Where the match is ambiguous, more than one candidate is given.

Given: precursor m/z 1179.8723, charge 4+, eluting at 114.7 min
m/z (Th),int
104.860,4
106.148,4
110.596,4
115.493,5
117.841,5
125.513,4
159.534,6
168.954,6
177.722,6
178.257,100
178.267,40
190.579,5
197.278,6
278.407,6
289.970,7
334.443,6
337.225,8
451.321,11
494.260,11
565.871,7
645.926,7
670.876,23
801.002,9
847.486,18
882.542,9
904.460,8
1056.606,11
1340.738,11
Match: (tmtpro)-LVLNK(tmtpro)NPVNYFAEVEQM(ox)AFDPSNMPPGIEPSPDK(tmtpro) (0.30); else (tmtpro)-LVLNK(tmtpro)NPVNYFAEVEQMAFDPSNM(ox)PPGIEPSPDK(tmtpro) (0.30)
Localization is not certain.
Neutral mass: 4715.460 Da
Fragment annotation, assuming the first:
451.321,y1
494.260,internal PPGIE
645.926,b6^2+
670.876,y10^2+
801.002,b9^2+
847.486,y5
882.542,b10^2+
1340.738,y10

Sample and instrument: Sampled organism(s): Mus musculus. Sample details: material: heart. Enzyme used for proteolysis: trypsin. These are HCD spectra acquired on Orbitrap Fusion Lumos.